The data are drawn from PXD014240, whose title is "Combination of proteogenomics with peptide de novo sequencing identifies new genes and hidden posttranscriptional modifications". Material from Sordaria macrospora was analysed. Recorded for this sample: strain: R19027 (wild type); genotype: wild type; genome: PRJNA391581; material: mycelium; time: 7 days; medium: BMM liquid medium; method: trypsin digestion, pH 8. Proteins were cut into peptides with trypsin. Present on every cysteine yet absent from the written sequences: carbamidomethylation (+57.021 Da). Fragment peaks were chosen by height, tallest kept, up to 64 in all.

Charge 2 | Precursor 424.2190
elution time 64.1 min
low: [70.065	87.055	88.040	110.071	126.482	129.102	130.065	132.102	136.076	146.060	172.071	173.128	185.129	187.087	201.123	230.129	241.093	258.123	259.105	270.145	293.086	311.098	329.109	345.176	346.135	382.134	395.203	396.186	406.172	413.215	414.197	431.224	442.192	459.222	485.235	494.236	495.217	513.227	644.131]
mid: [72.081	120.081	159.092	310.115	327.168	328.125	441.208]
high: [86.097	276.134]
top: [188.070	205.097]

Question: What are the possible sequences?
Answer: NGSSIIAW [near certain, 99%]

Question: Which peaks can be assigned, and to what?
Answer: 86.097 imm(L/I) | 87.055 a1 | 159.092 imm(W) | 172.071 b2 | 173.128 int. SI-CO | 185.129 int. IA | 187.087 y1-H2O | 201.123 int. SI | 205.097 y1 | 241.093 b3-H2O | 258.123 y2-H2O | 259.105 b3 | 276.134 y2 | 328.125 b4-H2O | 329.109 b4-NH3 | 345.176 int. GSSI | 346.135 b4 | 431.224 a5 | 441.208 b5-H2O | 442.192 b5-NH3 | 459.222 b5

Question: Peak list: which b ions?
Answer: b2, b3, b4 and b5.

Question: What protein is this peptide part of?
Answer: Vacuolar aminopeptidase 1 (SMACR_04402, A0A8S8ZKZ4), residues 115 to 122.

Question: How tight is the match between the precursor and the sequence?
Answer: The m/z should be 424.2191 in theory, so the error is -0.1 ppm.